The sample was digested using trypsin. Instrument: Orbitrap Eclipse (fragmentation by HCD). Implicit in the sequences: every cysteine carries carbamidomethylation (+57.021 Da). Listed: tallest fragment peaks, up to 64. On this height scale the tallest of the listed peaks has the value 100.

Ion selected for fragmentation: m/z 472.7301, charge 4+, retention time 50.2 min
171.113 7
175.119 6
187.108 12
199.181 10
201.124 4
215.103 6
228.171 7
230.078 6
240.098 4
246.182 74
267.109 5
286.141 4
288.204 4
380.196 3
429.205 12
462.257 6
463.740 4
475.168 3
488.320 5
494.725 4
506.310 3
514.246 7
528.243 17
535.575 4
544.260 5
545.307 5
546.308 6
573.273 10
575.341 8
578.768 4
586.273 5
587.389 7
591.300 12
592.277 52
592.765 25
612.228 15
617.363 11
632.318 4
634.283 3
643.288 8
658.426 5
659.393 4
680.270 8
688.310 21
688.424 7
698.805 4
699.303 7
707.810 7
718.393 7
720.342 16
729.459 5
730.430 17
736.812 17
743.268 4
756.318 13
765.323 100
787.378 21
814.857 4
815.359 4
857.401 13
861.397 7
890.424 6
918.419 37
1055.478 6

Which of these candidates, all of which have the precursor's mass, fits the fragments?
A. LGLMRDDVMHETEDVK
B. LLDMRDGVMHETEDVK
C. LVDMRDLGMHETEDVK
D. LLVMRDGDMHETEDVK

Choice A (LGLMRDDVMHETEDVK). Matched b and y fragment ions: 11 for A, 8 for B, 7 for C and 7 for D.

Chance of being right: 98%
Fragment ions:
171.113,b2+
228.171,y2-H2O+
246.182,y2+
429.205,y7++
475.168,internal-ETED
494.725,y8++
535.575,y13+++
544.260,y9++
573.273,y14+++
591.300,y5+
592.277,y15+++
592.765,y10-H2O++
720.342,y6+
857.401,y7+